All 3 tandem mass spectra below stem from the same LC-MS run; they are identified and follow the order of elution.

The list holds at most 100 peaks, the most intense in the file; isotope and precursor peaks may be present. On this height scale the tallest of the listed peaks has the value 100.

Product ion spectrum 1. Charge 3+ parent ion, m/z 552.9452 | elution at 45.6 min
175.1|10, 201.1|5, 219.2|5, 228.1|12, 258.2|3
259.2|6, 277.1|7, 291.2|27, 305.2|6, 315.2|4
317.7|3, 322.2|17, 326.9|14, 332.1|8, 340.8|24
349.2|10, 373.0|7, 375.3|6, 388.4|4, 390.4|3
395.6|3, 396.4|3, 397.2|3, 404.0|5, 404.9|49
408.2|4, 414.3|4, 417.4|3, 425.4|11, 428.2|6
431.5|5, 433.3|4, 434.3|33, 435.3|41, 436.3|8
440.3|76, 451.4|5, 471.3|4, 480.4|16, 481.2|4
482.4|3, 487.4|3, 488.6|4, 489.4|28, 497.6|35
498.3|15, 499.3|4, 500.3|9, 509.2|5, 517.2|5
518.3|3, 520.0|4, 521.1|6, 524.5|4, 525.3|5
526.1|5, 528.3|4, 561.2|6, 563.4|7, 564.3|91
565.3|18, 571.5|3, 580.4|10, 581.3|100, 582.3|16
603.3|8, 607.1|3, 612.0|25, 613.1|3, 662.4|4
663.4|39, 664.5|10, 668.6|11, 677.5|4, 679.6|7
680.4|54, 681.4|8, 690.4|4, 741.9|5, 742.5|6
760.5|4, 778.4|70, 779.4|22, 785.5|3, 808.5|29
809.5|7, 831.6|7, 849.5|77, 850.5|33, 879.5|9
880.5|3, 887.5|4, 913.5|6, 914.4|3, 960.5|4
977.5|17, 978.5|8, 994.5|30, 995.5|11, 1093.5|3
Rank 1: (itraq8)-EM(ox)VQADVELM(ox)R (confidence 99%)
Mods: an iTRAQ 8-plex tag on the N-terminus, oxidation on M2 and oxidation on M10; Error: -1.7 ppm; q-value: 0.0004; Order not fixed by the main ion series: none
Peak labels: 175.1: y1; 291.2: b2^2+; 322.2: y2; 340.8: b3^2+; 404.9: b4^2+; 425.4: y7^2+; 434.3: b1; 435.3: y3; 436.3: y3 isotope; 440.3: b5^2+; 480.4: y8-H2O^2+; 489.4: y8^2+; 497.6: b6^2+; 564.3: y4; 565.3: y4 isotope; 581.3: b2; 582.3: b2 isotope; 612.0: b8^2+; 662.4: b3-H2O; 663.4: y5; 664.5: y5 isotope; 668.6: b9^2+; 680.4: b3; 681.4: b3 isotope; 778.4: y6; 779.4: y6 isotope; 808.5: b4; 809.5: b4 isotope; 849.5: y7; 850.5: y7 isotope; 879.5: b5; 880.5: b5 isotope; 977.5: y8; 978.5: y8 isotope; 994.5: b6; 995.5: b6 isotope; 1093.5: b7

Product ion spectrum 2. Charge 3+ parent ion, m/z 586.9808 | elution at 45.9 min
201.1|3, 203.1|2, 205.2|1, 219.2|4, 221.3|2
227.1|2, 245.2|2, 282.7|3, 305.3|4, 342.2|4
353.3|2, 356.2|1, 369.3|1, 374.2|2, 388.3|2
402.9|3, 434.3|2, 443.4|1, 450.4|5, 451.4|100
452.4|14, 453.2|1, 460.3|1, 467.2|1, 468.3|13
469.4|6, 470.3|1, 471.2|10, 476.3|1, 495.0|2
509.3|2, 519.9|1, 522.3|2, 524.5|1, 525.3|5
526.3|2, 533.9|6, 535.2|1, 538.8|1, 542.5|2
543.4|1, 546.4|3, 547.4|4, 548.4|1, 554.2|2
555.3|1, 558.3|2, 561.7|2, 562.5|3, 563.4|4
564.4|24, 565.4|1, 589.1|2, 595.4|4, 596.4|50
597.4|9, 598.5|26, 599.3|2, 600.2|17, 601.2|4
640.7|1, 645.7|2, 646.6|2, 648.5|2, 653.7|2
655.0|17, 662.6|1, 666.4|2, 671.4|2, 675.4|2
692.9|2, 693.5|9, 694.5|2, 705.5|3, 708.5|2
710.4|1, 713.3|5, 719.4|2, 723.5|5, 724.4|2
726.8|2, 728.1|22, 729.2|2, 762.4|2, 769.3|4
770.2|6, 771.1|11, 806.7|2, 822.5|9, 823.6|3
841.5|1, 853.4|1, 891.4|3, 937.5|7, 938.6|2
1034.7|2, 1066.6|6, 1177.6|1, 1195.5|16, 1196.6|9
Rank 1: (itraq8)-YGAPEDEELK(itraq8) (confidence 99%)
Mods: an iTRAQ 8-plex tag on the N-terminus and an iTRAQ 8-plex tag on K10; Error: -5.2 ppm; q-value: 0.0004; Order not fixed by the main ion series: G2-A3, P4-D6
Peak labels: 282.7: y2^2+; 434.3: y1-NH3; 451.4: y1; 452.4: y1 isotope; 468.3: b1; 546.4: y2-H2O; 547.4: y2-NH3; 548.4: y2-NH3 isotope; 564.4: y2; 565.4: y2 isotope; 596.4: b3; 597.4: b3 isotope; 598.5: b8^2+; 655.0: b9^2+; 693.5: y3; 694.5: y3 isotope; 822.5: y4; 823.6: y4 isotope; 1195.5: b8; 1196.6: b8 isotope

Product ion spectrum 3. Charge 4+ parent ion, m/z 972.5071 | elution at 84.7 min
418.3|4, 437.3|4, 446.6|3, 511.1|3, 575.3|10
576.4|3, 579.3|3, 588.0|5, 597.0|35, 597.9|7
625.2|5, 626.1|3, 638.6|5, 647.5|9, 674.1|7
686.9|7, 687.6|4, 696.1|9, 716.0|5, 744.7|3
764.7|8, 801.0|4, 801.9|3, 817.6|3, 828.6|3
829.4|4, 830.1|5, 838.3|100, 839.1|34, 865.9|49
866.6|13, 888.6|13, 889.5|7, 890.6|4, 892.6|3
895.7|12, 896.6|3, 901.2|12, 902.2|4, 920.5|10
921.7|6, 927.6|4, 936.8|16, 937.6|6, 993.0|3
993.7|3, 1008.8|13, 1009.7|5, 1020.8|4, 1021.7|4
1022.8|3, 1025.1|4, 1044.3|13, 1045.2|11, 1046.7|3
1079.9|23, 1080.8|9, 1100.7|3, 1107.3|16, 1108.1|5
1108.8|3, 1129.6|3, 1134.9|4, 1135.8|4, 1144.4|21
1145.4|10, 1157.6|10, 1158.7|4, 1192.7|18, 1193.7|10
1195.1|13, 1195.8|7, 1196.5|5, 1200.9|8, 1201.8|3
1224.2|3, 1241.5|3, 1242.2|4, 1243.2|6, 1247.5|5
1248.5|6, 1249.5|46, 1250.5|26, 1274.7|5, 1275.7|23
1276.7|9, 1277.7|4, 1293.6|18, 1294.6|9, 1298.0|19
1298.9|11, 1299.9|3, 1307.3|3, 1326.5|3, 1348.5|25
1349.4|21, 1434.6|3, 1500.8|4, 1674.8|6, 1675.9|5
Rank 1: (itraq8)-LSRTEEGDTPPIEAALLDFPREQEALEATVER (confidence 99%)
Mods: an iTRAQ 8-plex tag on the N-terminus; Error: +2.3 ppm; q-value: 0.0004; Order not fixed by the main ion series: S2-E6, G7-D8, F19-R21, E22-E24, L26-E27, A28-R32
Peak labels: 418.3: b1; 575.3: y5; 576.4: y5 isotope; 597.0: b8^2+; 647.5: b9^2+; 696.1: b10^2+; 817.6: y7; 838.3: y14^2+; 865.9: y23^3+ or b13^2+; 888.6: y8; 889.5: y8 isotope; 895.7: y15^2+; 901.2: b14^2+; 936.8: b15^2+; 993.0: b16^2+; 1008.8: y17^2+; 1020.8: b6; 1044.3: y18^2+; 1079.9: y19^2+; 1107.3: b18^2+; 1144.4: y20^2+; 1157.6: y31^3+; 1192.7: b8; 1193.7: b8 isotope; 1200.9: y21^2+; 1249.5: y22^2+; 1274.7: y11; 1275.7: b9-H2O; 1293.6: b9; 1294.6: b9 isotope; 1298.0: y23^2+; 1307.3: b21^2+; 1348.5: y24^2+; 1674.8: y14; 1675.9: y14 isotope

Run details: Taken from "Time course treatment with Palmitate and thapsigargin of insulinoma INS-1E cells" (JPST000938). The sample under study is from Rattus rattus. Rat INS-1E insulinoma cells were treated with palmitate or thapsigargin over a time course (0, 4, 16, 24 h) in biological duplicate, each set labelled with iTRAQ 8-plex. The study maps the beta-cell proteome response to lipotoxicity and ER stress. The sample: material: INS-1E insulinoma cells; strain: INS-1E. Cleavage enzyme: trypsin. Fragmentation by CID; spectra measured on LTQ Orbitrap Velos. MS2 resolution: low (0.5 m/z tolerance).